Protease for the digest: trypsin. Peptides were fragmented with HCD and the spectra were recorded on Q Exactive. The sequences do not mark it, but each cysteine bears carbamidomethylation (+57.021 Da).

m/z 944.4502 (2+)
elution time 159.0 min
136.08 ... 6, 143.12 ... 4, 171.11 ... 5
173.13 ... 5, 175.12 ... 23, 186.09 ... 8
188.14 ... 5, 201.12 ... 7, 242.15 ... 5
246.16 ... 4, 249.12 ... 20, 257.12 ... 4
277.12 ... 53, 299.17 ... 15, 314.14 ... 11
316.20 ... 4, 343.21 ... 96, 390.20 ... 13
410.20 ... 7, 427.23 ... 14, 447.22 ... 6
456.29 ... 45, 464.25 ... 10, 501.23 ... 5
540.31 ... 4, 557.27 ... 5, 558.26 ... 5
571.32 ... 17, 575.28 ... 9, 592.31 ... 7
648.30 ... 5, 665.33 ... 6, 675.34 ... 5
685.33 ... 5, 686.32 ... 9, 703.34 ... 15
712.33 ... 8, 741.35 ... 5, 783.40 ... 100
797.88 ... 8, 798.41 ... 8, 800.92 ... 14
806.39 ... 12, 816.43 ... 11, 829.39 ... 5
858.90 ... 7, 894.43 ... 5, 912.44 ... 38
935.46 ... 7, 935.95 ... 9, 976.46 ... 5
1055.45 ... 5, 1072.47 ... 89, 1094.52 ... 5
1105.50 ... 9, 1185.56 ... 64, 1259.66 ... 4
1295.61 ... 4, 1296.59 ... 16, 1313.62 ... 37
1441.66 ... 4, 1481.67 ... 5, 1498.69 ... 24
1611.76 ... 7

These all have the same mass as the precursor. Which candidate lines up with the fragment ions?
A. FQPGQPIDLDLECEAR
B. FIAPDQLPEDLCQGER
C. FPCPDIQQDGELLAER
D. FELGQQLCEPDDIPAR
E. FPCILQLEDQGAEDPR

FELGQQLCEPDDIPAR, choice D. Matched b and y ions: 3 for A, 1 for B, 1 for C, 21 for D and 1 for E.

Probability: 99%
Peaks accounted for:
| m/z | ion |
|---|---|
| 783.40 | y7 |
| 343.21 | y3 |
| 1072.47 | y9 |
| 1185.56 | y10 |
| 277.12 | b2 |
| 456.29 | y4 |
| 912.44 | y8 |
| 1313.62 | y11 |
| 1498.69 | y13 |
| 175.12 | y1 |
| 249.12 | a2 |
| 571.32 | y5 |
| 1296.59 | y11-NH3 |
| 703.34 | b6 |
| 299.17 | int(LGQ) |
| 427.23 | int(LGQQ) |
| 390.20 | b3 |
| 806.39 | y14 2+ |
| 816.43 | b7 |
| 314.14 | int(GQQ) |
| 575.28 | b5 |
| 1105.50 | b9 |
| 186.09 | int(GQ) |
| 798.41 | b7-H2O |
| 797.88 | y14-NH3 2+ |
| 712.33 | y12-H2O 2+ |
| 447.22 | b4 |
| 1055.45 | y9-NH3 |
| 894.43 | y8-H2O |
| 976.46 | b8 |
| 685.33 | b6-H2O |
| 242.15 | int(QL) |
| 558.26 | b5-NH3 |
| 675.34 | a6 |
| 171.11 | int(LG) |
| 557.27 | b5-H2O |
| 1481.67 | y13-NH3 |
| 648.30 | y11-H2O 2+ |
| 257.12 | int(QQ) |
| 1441.66 | y12 |
| 1295.61 | y11-H2O |
| 143.12 | int(LG-CO) |
| 246.16 | y2 |